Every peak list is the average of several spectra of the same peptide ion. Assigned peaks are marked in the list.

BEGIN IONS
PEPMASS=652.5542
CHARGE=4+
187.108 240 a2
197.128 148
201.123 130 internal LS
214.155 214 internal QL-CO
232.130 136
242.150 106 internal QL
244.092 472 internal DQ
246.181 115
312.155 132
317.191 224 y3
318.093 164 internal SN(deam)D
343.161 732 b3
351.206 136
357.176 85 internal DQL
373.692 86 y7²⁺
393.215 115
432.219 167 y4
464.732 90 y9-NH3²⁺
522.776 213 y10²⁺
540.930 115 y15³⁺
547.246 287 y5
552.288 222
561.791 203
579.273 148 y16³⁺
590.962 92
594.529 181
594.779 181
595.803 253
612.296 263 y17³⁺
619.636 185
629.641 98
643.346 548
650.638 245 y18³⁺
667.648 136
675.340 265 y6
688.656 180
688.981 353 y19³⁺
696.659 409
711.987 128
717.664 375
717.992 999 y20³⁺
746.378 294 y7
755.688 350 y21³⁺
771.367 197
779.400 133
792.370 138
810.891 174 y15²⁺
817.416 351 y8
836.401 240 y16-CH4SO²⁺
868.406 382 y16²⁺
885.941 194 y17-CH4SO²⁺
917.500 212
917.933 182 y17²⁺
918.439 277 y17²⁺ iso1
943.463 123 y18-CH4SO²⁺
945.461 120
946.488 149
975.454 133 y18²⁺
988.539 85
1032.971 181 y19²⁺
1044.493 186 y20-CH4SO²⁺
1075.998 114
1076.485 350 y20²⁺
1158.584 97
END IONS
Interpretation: VDQLSN(deam)DVN(deam)AM(ox)RSDVQAAKDDAAR
Confidence: secure
Modifications: deamidation on N6, deamidation on N9 and oxidation on M11
Chemical formula: C103H171N33O44S
Explained intensity: 63%
Bond coverage: 14 of 23
Protein's organism: Escherichia coli
Residues the ladder does not order: V1-Q3, A10-D14, V15-Q16, A22-R24

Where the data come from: The sample derives from Escherichia coli. These are HCD spectra.